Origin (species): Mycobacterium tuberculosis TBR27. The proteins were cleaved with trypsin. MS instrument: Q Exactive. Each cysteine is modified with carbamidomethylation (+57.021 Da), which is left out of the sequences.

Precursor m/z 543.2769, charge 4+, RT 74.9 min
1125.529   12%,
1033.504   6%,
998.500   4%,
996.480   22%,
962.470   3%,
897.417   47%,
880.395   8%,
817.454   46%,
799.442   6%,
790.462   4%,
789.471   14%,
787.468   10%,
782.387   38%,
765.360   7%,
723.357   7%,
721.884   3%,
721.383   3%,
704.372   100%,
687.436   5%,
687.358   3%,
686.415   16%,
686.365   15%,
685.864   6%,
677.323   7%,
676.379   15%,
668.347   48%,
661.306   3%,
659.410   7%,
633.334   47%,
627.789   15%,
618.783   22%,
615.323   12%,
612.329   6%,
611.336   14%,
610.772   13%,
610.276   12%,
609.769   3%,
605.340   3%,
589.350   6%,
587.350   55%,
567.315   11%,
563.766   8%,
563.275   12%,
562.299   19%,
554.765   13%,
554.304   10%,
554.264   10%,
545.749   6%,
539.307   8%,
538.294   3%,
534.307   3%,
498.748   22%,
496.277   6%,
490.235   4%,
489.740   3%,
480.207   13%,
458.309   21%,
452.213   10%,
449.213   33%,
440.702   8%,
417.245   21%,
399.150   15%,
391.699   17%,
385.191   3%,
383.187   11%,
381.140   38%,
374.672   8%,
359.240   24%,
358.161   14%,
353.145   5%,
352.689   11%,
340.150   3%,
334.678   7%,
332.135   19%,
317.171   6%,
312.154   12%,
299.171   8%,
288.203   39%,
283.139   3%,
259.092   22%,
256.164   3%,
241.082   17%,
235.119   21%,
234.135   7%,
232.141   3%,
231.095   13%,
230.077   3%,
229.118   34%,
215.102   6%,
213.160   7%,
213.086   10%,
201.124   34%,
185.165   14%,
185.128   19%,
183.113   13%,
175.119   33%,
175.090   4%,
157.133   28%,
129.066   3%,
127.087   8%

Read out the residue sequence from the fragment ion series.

Precursor (4+) at m/z 543.2769: neutral mass 2169.078 Da.

Beginning at water plus a proton (19.018), read the y ions from the C-terminus:
y1 175.119: +156.101 = R
y2 288.203: +113.084 = L/I
y3 417.245: +129.042 = E
y4 554.304: +137.059 = H
y(n) 668.347: +114.043 = possibly N, or G + G
y(n) 782.387: +114.040 = N
y(n) 897.417: +115.030 = D
y(n) 996.480: +99.063 = V
y(n) 1125.529: +129.049 = E
From the last y ion up to MH+: 1044.56 = a stretch of undetermined residues

b-ion ladder, read starting at the N-terminus, from a single proton (1.007):
b2 235.119: +234.112 = a gap, perhaps A + Y, or F + S, or H + P
b4 449.213: +214.094 = a gap, perhaps D + V
b5 562.299: +113.086 = L/I
b6 633.334: +71.035 = A
b7 704.372: +71.038 = A
b8 817.454: +113.082 = L/I

From b 817.454, y 1125.529 and the neutral mass: 228.11 = a gap, perhaps D + L/I, or E + V, or M + P

The steps fix (234.112 Da)(214.094 Da)LAAL(228.11 Da)EVDN(114.043 Da)HELR, where a mass stands for residues that they leave open. L = Leu or Ile.

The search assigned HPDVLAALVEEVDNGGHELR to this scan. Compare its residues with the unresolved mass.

HP weighs 234.112, for the gap of 234.112.
DV weighs 214.095, for the gap of 214.094.
VE weighs 228.111, for the gap of 228.11.
GG weighs 114.043, for the gap of 114.043.
Peptide mass: 2169.081 Da (calculated).

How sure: 99%
Marked peaks: 704.372 -> b7, 668.347 -> y6, 633.334 -> b6, 897.417 -> y8, 817.454 -> b8, 288.203 -> y2, 782.387 -> y7, 201.124 -> int. VE-CO, 229.118 -> int. VE, 175.119 -> y1, 449.213 -> b4, 157.133 -> int. LA-CO, 259.092 -> int. EE, 996.480 -> y9, 618.783 -> y11-H2O^2, 498.748 -> y9^2, 235.119 -> b2, 417.245 -> y3, 332.135 -> b3-H2O, 185.128 -> int. LA, 562.299 -> b5, 241.082 -> int. EE-H2O, 391.699 -> y7^2, 627.789 -> y11^2, 676.379 -> a7, 686.365 -> b7-H2O, 358.161 -> int. VEE, 185.165 -> int. VL-CO, 789.471 -> a8, 231.095 -> int. EE-CO, 554.765 -> y10-H2O^2 isotope, 615.323 -> b6-H2O, 312.154 -> int. PDV, 563.275 -> y10^2, 1125.529 -> y10, 567.315 -> int. PDVLAA, 383.187 -> y7-NH3^2, 352.689 -> b7^2, 554.304 -> y4, 554.264 -> y10-H2O^2, 213.086 -> int. PD, 880.395 -> y8-NH3, 440.702 -> y8-NH3^2, 765.360 -> y7-NH3, 213.160 -> int. VL, 334.678 -> y6^2, 677.323 -> y12^2, 215.102 -> int. DV, 317.171 -> b6^2, 799.442 -> b8-H2O, 496.277 -> int. PDVLA, 998.500 -> b19^2, 790.462 -> a8 isotope, 490.235 -> y9-NH3^2, 340.150 -> int. VEE-H2O, 256.164 -> int. LAA, 605.340 -> a6, 534.307 -> a5, 489.740 -> y9-H2O^2, 230.077 -> int. DN, 687.358 -> b7-H2O isotope